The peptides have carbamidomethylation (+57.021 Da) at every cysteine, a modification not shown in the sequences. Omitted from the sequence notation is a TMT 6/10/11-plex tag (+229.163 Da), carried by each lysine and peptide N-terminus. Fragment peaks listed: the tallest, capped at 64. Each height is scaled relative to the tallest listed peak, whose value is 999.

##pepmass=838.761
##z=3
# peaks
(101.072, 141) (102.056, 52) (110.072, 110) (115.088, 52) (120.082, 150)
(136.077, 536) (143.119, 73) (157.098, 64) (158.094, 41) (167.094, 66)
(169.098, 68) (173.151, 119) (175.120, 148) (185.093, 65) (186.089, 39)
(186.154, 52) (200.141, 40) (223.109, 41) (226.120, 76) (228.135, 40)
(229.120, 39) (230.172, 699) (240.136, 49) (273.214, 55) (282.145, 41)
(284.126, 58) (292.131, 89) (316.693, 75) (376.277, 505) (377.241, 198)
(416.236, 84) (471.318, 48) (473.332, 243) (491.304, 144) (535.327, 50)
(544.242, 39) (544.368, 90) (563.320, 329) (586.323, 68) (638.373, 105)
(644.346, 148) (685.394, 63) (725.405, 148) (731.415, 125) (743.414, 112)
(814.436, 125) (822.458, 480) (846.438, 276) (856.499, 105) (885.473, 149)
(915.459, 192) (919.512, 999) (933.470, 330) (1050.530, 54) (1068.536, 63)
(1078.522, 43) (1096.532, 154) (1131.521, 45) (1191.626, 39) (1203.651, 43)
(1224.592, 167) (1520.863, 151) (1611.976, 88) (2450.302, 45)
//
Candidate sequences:
  FWPADSYQVGTNPPSFDK (prob. 99%)
Mods: only the fixed ones
Calculated mass: 2513.2633 Da
Explained intensity: 70%
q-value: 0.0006
Protein: Phosphoribosylaminoimidazole-succinocarboxamide synthase (purC, Q0KE53)
Residues: 234-251
Species: Cupriavidus necator
Precursor neutral mass: 2513.261 Da
Stretches of unproven order: P3-A4, G10-N12
Peak identities:
- 376.28: y1
- 491.30: y2
- 638.37: y3
- 725.41: y4
- 822.46: y5
- 919.51: y6
- 1191.63: y9
- 377.24: b1
- 563.32: b2
- 731.42: b4
- 846.44: b5
- 933.47: b6
- 1096.53: b7
- 1224.59: b8
- 915.46: b6-H2O
- 1078.52: b7-H2O
- 535.33: a2
- 1068.54: a7
- 157.10: internal VG
- 169.10: internal PA
- 185.09: internal PS
- 200.14: internal QV-CO
- 228.14: internal QV
- 282.15: internal PPS
- 284.13: internal PAD
- 292.13: internal YQ
- 544.24: internal PPSFD
- 101.07: Imm-Q
- 120.08: Imm-F
- 136.08: Imm-Y
- 230.17: whole tag

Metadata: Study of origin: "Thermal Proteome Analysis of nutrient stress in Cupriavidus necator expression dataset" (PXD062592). Sample organism: Cupriavidus necator H16. Experimental condition: strain: H16; material: cells. Proteins were cut into peptides with trypsin. Data were collected on Q Exactive. Fragment m/z values are singly charged equivalents where a charge could be assigned, and as recorded otherwise.